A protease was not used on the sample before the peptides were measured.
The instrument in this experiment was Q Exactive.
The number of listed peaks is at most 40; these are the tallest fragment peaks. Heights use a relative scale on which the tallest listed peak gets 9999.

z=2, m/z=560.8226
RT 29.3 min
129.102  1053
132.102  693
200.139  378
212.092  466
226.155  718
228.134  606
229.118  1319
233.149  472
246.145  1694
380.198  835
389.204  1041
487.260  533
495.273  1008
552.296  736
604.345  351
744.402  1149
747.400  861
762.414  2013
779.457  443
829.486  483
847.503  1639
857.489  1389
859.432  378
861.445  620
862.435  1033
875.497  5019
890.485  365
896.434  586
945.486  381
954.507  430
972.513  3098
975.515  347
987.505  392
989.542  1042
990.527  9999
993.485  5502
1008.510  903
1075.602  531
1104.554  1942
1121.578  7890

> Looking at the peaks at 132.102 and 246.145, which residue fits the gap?
Observed difference: 114.043. Matching residue: asparagine (N). Residue mass: 114.043.

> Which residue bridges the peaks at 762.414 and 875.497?
Subtraction gives 113.083, which matches the residue mass of leucine or isoleucine (L/I) (113.084).

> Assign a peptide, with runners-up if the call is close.
KPKYSGTLNL
Probability correct: 0.99

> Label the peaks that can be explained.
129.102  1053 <?>
132.102  693 <y1>
200.139  378 <?>
212.092  466 <?>
226.155  718 <b2>
228.134  606 <y2-18>
229.118  1319 <y2-17>
233.149  472 <?>
246.145  1694 <y2>
380.198  835 <?>
389.204  1041 <?>
487.260  533 <?>
495.273  1008 <b9^2+>
552.296  736 <?>
604.345  351 <b5>
744.402  1149 <b7-18>
747.400  861 <?>
762.414  2013 <b7>
779.457  443 <?>
829.486  483 <?>
847.503  1639 <a8>
857.489  1389 <b8-18>
859.432  378 <?>
861.445  620 <?>
862.435  1033 <?>
875.497  5019 <b8>
890.485  365 <?>
896.434  586 <?>
945.486  381 <?>
954.507  430 <?>
972.513  3098 <b9-17>
975.515  347 <y9-17>
987.505  392 <?>
989.542  1042 <b9>
990.527  9999 <?>
993.485  5502 <?>
1008.510  903 <?>
1075.602  531 <?>
1104.554  1942 <?>
1121.578  7890 <?>

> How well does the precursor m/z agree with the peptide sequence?
The error is +1.6 ppm relative to the theoretical m/z of 560.8217.